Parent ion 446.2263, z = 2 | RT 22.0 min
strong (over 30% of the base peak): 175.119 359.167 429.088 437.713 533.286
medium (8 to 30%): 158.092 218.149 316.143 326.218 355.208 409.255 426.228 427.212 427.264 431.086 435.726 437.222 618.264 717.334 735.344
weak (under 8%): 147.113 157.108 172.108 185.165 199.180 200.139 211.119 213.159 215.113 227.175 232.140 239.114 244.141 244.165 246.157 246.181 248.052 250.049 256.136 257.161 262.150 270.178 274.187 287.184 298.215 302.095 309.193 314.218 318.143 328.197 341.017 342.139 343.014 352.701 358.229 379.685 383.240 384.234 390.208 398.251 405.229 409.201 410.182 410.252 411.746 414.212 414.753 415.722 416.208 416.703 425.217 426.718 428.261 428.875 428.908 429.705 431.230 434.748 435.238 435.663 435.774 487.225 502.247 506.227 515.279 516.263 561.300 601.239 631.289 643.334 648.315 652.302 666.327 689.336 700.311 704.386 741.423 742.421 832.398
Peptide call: RSDQMVR
Reliability: 99%
Elemental formula: C34H62N14O12S | Theoretical neutral mass: 890.4392 Da | Matched intensity: 46% | Backbone bonds with an ion: 6 of 6 | Measured neutral mass: 890.438 Da
Explained peaks: b3 at 359.167, y4 at 533.286, precursor-NH3^2+ at 437.713, y1 at 175.119, y5-NH3^2+ at 316.143, b6 at 717.334, precursor-H2O^2+ at 437.222, y6 at 735.344, y1-NH3 at 158.092, b5 at 618.264, b3-NH3 at 342.139, a6 at 689.336, b4 at 487.225, y5 at 648.315, y1-H2O at 157.108, y4-H2O at 515.279, b6-NH3 at 700.311, y2-NH3 at 257.161, y2 at 274.187, y4-NH3 at 516.263, y3 at 405.229, b2 at 244.141, b5-NH3 at 601.239, y5-NH3 at 631.289

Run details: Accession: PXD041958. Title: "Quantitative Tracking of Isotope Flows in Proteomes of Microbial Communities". Recorded for this sample: organism: acid mine drainage microbial community; material: biofilm; time: time point 0; setting: laboratory bioreactor, 40 °C, aerobic. Proteolysis: trypsin. The instrument in this experiment was LTQ Orbitrap Velos; ions were fragmented by CID.